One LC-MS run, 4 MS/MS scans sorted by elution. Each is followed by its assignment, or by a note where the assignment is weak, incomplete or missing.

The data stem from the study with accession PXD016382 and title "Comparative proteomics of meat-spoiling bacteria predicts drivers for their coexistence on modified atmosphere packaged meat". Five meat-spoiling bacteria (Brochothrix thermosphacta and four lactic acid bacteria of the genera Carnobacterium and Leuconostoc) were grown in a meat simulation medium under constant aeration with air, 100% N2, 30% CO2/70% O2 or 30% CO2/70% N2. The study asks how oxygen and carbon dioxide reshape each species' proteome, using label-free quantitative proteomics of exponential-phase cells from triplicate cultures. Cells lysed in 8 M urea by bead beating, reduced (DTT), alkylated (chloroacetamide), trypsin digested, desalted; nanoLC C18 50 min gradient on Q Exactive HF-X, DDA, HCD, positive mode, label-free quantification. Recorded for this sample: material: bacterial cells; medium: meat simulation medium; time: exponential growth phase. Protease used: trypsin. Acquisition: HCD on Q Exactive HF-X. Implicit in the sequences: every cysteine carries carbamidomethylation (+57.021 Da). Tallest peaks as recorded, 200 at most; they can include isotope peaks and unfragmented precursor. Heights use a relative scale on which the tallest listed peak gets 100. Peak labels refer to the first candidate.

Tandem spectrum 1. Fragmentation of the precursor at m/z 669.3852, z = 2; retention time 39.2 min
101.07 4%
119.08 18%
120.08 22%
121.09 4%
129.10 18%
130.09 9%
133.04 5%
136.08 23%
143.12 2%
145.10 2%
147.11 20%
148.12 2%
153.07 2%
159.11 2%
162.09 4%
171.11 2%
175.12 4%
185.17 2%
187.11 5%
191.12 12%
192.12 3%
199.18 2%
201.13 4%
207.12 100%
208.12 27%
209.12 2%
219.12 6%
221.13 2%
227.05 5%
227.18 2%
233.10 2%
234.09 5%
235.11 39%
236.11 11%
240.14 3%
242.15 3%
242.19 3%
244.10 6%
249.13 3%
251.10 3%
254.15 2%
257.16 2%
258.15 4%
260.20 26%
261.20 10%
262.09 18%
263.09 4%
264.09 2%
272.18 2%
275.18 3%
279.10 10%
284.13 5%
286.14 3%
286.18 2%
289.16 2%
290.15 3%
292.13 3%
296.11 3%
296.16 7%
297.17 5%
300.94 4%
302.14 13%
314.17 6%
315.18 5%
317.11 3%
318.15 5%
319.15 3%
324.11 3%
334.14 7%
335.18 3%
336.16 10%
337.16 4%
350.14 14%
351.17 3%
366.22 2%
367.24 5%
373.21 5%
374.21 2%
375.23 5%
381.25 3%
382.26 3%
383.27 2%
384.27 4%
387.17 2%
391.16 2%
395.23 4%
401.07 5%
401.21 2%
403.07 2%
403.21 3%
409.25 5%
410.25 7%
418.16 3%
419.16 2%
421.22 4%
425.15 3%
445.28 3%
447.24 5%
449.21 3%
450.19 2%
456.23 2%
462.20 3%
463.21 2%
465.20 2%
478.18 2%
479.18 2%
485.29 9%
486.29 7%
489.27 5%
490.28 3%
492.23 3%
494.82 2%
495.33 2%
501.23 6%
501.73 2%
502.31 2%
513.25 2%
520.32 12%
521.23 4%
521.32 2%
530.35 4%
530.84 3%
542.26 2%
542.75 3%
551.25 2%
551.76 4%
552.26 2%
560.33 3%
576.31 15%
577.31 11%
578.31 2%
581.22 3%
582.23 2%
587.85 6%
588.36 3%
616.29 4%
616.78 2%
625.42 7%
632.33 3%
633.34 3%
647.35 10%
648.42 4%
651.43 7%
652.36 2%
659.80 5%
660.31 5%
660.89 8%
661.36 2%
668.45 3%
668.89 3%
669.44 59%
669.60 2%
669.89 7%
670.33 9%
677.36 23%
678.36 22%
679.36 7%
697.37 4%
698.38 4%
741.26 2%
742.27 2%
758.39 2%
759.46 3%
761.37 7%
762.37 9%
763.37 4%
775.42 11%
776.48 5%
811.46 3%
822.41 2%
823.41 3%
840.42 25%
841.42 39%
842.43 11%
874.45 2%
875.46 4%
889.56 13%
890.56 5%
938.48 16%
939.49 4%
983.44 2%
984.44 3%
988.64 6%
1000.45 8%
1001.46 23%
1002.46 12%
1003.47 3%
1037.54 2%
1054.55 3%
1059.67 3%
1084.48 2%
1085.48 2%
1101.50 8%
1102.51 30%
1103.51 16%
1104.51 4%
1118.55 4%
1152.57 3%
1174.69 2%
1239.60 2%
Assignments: y(1) +K 147.11 | y(2) +I 260.20 | y(4) +PY 520.32 | y(5) +K 648.42 | y(6) +Q 776.48 | y(7) +L 889.56 | y(7)++ 445.28 | y(8) +V 988.64 | y(8)++ 494.82 | y(9) +A 1059.67 | y(10)++ +N[Deamidated] 587.85 | b(2) +YN[Deamidated] 279.10 | b(3) +A 350.14 | b(4) +V 449.21 | y(1)-H2O 129.10 | y(1)-NH3 130.09 | y(2)-H2O 242.19 | y(4)-H2O 502.31 | y(6)-NH3 759.46 | a(2) 251.10 | a(4) 421.22 | immonium Q 101.07 | immonium Y 136.08 | y(1) iso1 148.12 | y(2) iso1 261.20 | y(4) iso1 521.32 | y(10)++ iso1 588.36 | y(7) iso1 890.56
Likeliest peptide: YN[Deamidated]AVLQKPYIK
Confidence: 0.99
Modifications: deamidation on N2; Protein: Peptide ABC transporter substrate-binding protein (RAK27_15790, A0AAW9JWV7); Protein's organism: Carnobacterium maltaromaticum

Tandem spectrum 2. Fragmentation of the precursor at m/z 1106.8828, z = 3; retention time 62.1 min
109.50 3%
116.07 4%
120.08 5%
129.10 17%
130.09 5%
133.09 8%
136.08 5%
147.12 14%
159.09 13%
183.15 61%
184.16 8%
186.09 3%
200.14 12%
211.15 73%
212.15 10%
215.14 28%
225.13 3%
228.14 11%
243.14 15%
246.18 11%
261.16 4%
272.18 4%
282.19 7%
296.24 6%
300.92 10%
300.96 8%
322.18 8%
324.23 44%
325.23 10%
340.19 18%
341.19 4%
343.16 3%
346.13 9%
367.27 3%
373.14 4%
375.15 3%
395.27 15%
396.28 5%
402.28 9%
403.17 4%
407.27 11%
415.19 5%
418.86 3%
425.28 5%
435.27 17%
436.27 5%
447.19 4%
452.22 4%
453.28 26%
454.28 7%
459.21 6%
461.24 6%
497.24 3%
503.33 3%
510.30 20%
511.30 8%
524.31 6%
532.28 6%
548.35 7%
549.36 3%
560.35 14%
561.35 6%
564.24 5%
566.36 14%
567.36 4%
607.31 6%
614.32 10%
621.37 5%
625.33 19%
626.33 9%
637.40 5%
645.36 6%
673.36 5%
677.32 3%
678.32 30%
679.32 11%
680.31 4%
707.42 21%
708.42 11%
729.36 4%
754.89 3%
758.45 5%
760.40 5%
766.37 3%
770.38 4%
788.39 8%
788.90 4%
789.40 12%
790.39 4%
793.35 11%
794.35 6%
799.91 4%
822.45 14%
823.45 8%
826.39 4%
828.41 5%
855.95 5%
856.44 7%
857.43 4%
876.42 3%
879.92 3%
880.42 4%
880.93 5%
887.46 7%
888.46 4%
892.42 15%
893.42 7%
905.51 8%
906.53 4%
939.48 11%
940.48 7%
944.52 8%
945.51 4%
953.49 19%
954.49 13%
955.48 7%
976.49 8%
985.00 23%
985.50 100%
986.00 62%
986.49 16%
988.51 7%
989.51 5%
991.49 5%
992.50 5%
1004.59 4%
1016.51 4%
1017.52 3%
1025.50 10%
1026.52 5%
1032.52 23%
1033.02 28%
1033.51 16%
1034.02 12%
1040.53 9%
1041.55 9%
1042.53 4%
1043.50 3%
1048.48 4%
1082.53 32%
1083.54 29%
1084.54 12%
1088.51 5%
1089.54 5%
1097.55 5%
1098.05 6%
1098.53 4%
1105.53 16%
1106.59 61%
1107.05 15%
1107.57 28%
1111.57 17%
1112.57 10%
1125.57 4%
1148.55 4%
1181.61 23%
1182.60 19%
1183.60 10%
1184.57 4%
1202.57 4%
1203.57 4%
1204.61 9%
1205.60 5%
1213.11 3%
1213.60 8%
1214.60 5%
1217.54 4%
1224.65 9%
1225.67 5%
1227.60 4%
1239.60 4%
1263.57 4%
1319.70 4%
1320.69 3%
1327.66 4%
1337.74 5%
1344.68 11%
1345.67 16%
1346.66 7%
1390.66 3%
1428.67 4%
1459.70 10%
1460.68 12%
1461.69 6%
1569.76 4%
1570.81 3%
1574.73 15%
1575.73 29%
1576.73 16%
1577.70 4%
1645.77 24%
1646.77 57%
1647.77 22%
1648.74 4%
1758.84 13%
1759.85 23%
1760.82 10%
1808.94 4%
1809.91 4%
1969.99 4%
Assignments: y(1) +K 147.12 | y(4) +TGM[Oxidation] 452.22 | y(6) +PE 678.32 | y(7) +D 793.35 | y(8) +V 892.42 | y(9) +V 991.49 | y(11) +VN 1204.61 | b(3) +TN[Deamidated]E 346.13 | b(4) +I 459.21 | b(8) 828.41 | b(12) 1202.57 | b(17)++ 855.95 | b(23)++ 1213.11 | y(1)-H2O 129.10 | y(1)-NH3 130.09 | y(5)-NH3 564.24 | y(6)-CH4SO 614.32 | y(10)-NH3 1088.51 | b(11)-NH3 1098.53 | b(12)-H2O 1184.57 | b(21)-H2O++ 1097.55 | immonium W 159.09 | y(6) iso1 679.32 | y(7) iso1 794.35 | y(8) iso1 893.42 | y(9) iso1 992.50 | b(21)-H2O++ iso1 1098.05 | b(12) iso1 1203.57 | y(11) iso1 1205.60
Likeliest peptide: TN[Deamidated]EIKPSGTGESPLANISEWVNVVDPETGM[Oxidation]K as its M+2 isotope
Confidence: 0.85
Could also be: something unlisted, probability 0.15
Modifications: deamidation on N2 and oxidation on M30; Protein: Leucine--tRNA ligase (leuS, A0AAW9K734); Protein's organism: Carnobacterium maltaromaticum

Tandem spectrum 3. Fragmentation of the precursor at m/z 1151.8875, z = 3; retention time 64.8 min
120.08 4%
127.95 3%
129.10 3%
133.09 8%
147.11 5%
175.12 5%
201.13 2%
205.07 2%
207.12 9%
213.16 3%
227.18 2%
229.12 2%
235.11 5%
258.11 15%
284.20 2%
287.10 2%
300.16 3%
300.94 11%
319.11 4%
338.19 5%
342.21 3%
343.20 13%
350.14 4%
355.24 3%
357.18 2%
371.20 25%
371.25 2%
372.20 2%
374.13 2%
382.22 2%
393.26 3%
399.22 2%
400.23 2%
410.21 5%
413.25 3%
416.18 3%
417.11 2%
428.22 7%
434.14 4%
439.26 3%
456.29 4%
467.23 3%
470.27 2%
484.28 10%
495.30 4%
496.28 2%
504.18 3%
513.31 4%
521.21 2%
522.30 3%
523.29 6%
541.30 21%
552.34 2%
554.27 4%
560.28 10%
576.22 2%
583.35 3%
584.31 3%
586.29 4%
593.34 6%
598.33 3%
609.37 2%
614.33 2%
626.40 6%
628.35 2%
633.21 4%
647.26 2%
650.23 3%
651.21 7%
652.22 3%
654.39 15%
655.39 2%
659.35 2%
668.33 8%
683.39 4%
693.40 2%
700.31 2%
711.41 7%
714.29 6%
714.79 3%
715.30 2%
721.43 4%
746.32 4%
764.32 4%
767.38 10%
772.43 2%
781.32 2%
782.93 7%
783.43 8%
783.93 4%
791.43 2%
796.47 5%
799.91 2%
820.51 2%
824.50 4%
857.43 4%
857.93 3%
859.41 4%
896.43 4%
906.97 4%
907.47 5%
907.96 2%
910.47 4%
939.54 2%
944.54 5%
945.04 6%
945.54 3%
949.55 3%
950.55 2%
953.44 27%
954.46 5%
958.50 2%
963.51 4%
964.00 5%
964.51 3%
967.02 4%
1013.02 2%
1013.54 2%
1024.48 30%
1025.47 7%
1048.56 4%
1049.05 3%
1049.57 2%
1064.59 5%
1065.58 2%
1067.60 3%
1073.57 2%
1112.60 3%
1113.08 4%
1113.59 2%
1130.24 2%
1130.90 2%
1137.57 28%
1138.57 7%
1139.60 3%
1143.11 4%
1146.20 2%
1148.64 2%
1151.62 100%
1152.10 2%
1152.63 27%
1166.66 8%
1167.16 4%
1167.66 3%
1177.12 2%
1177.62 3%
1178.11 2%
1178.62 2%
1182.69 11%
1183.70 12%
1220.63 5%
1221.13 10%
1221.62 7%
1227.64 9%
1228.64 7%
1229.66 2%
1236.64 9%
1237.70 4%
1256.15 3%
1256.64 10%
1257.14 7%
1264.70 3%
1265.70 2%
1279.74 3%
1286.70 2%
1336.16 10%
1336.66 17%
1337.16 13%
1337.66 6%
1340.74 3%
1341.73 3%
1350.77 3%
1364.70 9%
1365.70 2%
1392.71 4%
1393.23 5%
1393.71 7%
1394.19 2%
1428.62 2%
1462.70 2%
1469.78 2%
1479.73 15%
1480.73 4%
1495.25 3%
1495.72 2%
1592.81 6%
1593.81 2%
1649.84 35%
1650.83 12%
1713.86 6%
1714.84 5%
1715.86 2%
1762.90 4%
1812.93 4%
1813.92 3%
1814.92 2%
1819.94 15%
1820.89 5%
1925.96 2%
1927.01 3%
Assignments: y(1) +K 147.11 | y(3) +FV 393.26 | y(4) +E 522.30 | y(5) +A 593.34 | y(6) +K 721.43 | y(7) +V 820.51 | y(8) +E 949.55 | y(9) +D 1064.59 | y(10) +Y 1227.64 | y(10)++ 614.33 | y(11) +I 1340.74 | y(12) +E 1469.78 | y(13)++ +E 799.91 | y(14) +D 1713.86 | y(14)++ 857.43 | y(15) +V 1812.93 | y(15)++ 906.97 | y(16)++ +I 963.51 | y(17)++ +V 1013.02 | y(18)++ +A 1048.56 | y(19)++ +Q 1112.60 | y(20)++ +E 1177.12 | y(21)++ +S 1220.63 | y(22)++ +A 1256.15 | y(23)++ +C 1336.16 | y(24)++ +I 1392.71 | b(2) +SF 235.11 | b(3) +D 350.14 | b(5) +NG 521.21 | b(7) +M[Oxidation]I 781.32 | y(1)-H2O 129.10 | b(5)-NH3 504.18 | b(6)-H2O 650.23 | b(6)-NH3 651.21 | a(2) 207.12 | immonium F 120.08 | y(14)++ iso1 857.93 | y(15)++ iso1 907.47 | y(8) iso1 950.55 | y(20)++ iso1 1177.62 | y(21)++ iso1 1221.13 | y(21)++ iso2 1221.62 | y(10) iso1 1228.64 | y(10) iso2 1229.66 | y(22)++ iso1 1256.64 | y(22)++ iso2 1257.14 | y(23)++ iso1 1336.66 | y(23)++ iso2 1337.16 | y(23)++ iso3 1337.66
Likeliest peptide: SFDNGM[Oxidation]ICASEQAVIVDEEIYDEVKAEFVK as its M+2 isotope
Confidence: 0.65
Could also be: SFDN[Deamidated]GM[Oxidation]ICASEQAVIVDEEIYDEVKAEFVK as its M+1 isotope, probability 0.25
Protein: Aldehyde-alcohol dehydrogenase (adhE, A0AAW9JXB7); Protein's organism: Carnobacterium maltaromaticum

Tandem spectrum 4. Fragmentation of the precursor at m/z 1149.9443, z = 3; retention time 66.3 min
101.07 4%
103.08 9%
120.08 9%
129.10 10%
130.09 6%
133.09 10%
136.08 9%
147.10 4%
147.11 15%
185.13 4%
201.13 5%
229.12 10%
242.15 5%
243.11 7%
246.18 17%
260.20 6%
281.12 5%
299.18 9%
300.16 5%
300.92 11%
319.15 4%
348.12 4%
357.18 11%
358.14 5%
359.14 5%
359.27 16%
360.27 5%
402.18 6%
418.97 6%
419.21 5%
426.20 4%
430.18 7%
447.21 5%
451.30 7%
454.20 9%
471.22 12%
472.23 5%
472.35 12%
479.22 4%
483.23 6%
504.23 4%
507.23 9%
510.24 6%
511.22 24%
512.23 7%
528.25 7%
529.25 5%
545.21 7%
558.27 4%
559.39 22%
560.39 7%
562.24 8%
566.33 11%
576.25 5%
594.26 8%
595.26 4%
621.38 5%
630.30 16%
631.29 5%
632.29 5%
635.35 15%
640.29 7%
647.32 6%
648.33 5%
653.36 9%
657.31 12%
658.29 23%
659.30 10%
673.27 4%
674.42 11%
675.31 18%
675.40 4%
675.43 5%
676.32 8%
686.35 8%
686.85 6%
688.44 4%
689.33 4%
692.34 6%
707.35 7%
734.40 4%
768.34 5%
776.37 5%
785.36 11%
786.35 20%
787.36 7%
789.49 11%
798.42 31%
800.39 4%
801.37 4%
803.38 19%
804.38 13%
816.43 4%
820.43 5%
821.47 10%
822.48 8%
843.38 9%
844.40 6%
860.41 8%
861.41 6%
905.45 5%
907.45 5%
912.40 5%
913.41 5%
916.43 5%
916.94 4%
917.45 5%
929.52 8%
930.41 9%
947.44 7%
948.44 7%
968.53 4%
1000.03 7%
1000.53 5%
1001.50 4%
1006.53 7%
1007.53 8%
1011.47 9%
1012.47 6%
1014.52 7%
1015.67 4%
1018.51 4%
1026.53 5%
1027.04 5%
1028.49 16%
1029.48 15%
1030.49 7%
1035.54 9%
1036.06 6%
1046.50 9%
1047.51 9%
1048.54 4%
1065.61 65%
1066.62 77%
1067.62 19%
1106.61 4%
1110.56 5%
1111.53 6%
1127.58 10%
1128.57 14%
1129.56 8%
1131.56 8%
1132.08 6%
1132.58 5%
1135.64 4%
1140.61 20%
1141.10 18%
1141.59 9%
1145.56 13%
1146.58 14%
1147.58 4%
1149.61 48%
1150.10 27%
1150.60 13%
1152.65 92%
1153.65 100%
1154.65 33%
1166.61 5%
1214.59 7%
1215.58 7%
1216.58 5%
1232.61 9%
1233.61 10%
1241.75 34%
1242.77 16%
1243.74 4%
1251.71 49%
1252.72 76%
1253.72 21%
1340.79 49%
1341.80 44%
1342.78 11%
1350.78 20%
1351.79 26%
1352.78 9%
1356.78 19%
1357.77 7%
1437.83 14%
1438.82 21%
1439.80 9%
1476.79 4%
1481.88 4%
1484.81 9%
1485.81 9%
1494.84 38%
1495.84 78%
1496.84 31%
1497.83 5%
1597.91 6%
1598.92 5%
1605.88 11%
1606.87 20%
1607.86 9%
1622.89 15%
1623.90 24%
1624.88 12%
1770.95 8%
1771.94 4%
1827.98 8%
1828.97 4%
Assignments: y(1) +K 147.11 | y(2) +L 260.20 | y(4) +VI 472.35 | y(6) +SE 688.44 | y(7) +T 789.49 | y(11) 1241.75 | y(11)++ 621.38 | y(12) +D 1356.78 | y(27)+++ 1026.53 | b(12)++ 686.35 | y(1)-H2O 129.10 | y(1)-NH3 130.09 | b(2)-H2O++ 120.08 | p+++ 1149.61 | immonium Q 101.07 | immonium Y 136.08 | b(12)++ iso1 686.85
Likeliest peptide: KQILNSSNELDEIDSYLQDPELLTSEVILK as its M+1 isotope
Confidence: 0.35
Could also be: KQILNSSNELDEIDSYLQ[Deamidated]DPELLTSEVILK, probability 0.10; something unlisted, probability 0.55